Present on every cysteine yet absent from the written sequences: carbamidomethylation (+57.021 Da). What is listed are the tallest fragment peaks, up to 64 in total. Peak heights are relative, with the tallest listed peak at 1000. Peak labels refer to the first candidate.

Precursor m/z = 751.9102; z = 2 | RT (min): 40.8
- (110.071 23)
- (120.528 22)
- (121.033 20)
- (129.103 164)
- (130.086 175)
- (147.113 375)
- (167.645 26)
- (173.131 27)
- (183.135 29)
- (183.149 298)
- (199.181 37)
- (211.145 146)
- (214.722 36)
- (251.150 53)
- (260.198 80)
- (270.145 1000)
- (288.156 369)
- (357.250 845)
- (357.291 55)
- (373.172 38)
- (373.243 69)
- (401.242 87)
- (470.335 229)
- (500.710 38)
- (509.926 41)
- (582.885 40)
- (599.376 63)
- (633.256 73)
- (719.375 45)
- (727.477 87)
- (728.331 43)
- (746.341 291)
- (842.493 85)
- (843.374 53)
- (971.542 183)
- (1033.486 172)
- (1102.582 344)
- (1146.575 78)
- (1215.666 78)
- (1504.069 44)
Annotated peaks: 129.10 = y1-H2O | 130.09 = y1-NH3 | 147.11 = y1 | 183.15 = internal IP-CO | 211.15 = internal IP | 260.20 = y2 | 270.15 = b3-H2O | 288.16 = b3 | 357.25 = y3 | 373.17 = internal EDK | 373.24 = a4 | 401.24 = b4 | 470.34 = y4 | 599.38 = y5 | 727.48 = y6 | 842.49 = y7 | 971.54 = y8 | 1033.49 = b9 | 1102.58 = y9 | 1146.58 = b10 | 1215.67 = y10
Shortlist: {"SSLIMEDKEIPIK": "99%"}
Mods: none | Explained intensity: 83% | Protein: E3 ubiquitin-protein ligase SH3RF2 (SH3RF2, Q8TEC5) | Species: Homo sapiens | Residues whose order the peaks leave open: S1-L3

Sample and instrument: The analysed material came from Homo sapiens. Fragmented by HCD.